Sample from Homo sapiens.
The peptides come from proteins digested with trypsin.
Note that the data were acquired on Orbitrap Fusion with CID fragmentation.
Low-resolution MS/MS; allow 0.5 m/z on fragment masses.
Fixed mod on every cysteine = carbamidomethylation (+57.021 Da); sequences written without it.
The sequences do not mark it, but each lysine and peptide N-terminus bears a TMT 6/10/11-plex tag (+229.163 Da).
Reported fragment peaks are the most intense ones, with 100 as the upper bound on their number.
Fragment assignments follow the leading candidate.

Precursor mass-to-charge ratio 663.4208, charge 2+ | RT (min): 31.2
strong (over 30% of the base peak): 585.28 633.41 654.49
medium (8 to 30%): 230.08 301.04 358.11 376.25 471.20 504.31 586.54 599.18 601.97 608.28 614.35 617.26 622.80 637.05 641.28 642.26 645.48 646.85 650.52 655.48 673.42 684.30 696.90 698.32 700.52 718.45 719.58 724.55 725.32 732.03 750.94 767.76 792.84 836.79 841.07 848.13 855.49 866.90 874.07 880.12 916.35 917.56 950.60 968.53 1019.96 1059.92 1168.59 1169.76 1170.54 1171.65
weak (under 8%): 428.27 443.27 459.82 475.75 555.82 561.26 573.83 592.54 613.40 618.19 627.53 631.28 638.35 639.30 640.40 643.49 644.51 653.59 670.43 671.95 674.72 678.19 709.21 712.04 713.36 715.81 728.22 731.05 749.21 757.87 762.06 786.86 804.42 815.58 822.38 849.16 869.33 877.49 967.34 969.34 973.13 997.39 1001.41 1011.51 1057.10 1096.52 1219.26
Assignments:
* 376.25 = y1 +K
* 504.31 = y2 +Q
* 617.26 = y3 +L
* 718.45 = y4 +T
* 855.49 = y5 +H
* 428.27 = y5 2+
* 968.53 = y6 +L
* 358.11 = b1 +Q
* 471.20 = b2 +L
* 608.28 = b3 +H
* 709.21 = b4 +T
* 822.38 = b5 +L
* 804.42 = b5-H2O
* 443.27 = a2
* 950.60 = b6 or y6-H2O
* 654.49 = precursor-H2O 2+
* 618.19 = y3 iso1
* 969.34 = y6 iso1
Top hit: QLHTLQK [very high, 99%]
Mods: only the fixed ones
Error: +2.9 ppm
Share of listed intensity explained: 23%
Backbone bonds with an ion: 6 of 6
Protein match: Serine/threonine-protein kinase TAO3 (TAOK3, Q9H2K8)
Protein positions: 663-669
Species: Homo sapiens
Order taken from the database: none